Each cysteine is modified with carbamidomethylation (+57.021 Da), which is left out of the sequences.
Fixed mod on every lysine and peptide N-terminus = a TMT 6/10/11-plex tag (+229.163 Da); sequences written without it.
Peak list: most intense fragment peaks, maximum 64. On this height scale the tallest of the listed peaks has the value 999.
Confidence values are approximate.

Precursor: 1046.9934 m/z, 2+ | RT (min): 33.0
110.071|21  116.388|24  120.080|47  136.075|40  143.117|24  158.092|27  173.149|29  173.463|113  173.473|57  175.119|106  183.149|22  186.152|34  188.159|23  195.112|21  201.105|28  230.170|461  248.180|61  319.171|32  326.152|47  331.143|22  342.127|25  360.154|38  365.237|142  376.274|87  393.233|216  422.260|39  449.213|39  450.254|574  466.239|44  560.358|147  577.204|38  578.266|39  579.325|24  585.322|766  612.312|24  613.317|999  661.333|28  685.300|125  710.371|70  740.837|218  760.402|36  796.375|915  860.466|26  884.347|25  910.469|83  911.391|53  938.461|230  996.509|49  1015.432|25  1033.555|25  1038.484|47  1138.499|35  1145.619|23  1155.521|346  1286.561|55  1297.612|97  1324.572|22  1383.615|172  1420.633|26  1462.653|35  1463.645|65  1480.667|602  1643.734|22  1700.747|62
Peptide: YGYPPMPFDGCLFGSR (prob. 99%)
Mods: only the fixed ones; Calculated monoisotopic mass: 2091.9749 Da; Mass error: -1.3 ppm; Intensity explained: 87%; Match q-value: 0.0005; Protein match: Fatty acid synthase subunit beta (CTHT_0037750, G0S867); Protein positions: 801-816; Precursor neutral mass: 2091.972 Da; Order not fixed by the main ion series: P7-D9, G10-C11, G14-S15
Labelled peaks: Imm-F at 120.080, Imm-Y at 136.075, y1-17 at 158.092, y1 at 175.119, PP internal at 195.112, tag ion at 230.170, y3 at 319.171, PPM internal at 326.152, GCL internal at 331.143, PFD internal at 360.154, a1 at 365.237, b1 at 393.233, a2 at 422.260, y4-17 at 449.213, b2 at 450.254, y4 at 466.239, PFDGC internal at 577.204, y10^2 at 578.266, y5 at 579.325, a3 at 585.322, b3 at 613.317, PPMPFD internal at 685.300, b4 at 710.371, y13^2 at 740.837, y7 at 796.375, a6 at 910.469, b6 at 938.461, prec-17^2 at 1038.484, y10-17 at 1138.499, y10 at 1155.521, y11 at 1286.561, b9 at 1297.612, y12 at 1383.615, y13-18 at 1462.653, y13-17 at 1463.645, y13 at 1480.667, y14 at 1643.734, y15 at 1700.747

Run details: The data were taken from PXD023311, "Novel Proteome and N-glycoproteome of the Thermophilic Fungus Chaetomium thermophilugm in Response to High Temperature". Source species: Thermochaetoides thermophila. The sample: strain: CGMCC 3.17990; material: mycelium; medium: CCM medium; time: 3 days growth; temperature: 30, 50 and 55 °C mixed in one TMT set; fraction: 5. The proteins underwent trypsin digestion. Acquisition: HCD on Q Exactive Plus.